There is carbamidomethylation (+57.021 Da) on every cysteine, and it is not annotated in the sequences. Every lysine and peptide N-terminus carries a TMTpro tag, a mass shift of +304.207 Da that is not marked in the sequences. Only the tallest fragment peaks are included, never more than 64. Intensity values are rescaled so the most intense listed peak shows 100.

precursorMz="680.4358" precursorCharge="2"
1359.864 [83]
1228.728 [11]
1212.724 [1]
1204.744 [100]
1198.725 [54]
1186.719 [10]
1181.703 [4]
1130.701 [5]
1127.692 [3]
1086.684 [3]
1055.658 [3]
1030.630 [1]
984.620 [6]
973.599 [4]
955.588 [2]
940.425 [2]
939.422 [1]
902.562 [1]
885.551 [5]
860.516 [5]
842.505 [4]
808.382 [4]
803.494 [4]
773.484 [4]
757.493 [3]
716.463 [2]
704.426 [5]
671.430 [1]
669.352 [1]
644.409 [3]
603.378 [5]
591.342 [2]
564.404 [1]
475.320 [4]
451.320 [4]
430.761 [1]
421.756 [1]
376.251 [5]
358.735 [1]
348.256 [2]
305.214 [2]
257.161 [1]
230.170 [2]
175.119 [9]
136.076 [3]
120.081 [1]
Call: AVQLGSLLVR
P(correct): 0.99
Calculated monoisotopic mass: 1358.8570 Da; Precursor mass error: +0.0 ppm; Share of listed intensity explained: 40%; Order taken from the database: none
Marked peaks: 175.119 = y1; 644.409 = y6; 757.493 = y7; 885.551 = y8; 984.620 = y9; 376.251 = b1; 475.320 = b2; 603.378 = b3; 716.463 = b4; 773.484 = b5; 860.516 = b6; 973.599 = b7; 1086.684 = b8; 257.161 = y2-NH3; 842.505 = b6-H2O; 955.588 = b7-H2O; 348.256 = a1; 671.430 = precursor-H2O^2; 1359.864 = precursor; 305.214 = whole tag

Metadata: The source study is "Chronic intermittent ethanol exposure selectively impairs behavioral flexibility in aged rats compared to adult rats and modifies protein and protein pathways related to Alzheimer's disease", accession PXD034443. The sample was prepared from Rattus norvegicus. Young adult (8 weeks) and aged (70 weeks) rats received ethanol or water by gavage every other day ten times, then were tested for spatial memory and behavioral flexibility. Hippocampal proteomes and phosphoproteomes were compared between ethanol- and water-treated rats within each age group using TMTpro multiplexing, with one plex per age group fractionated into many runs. Sample details: material: hippocampus; time: young adult (8 weeks old at start); tmt mix: ethanol gavage and water gavage rats; fraction: 18. Peptides were generated by digestion with trypsin. Mass spectrometer: Q Exactive HF.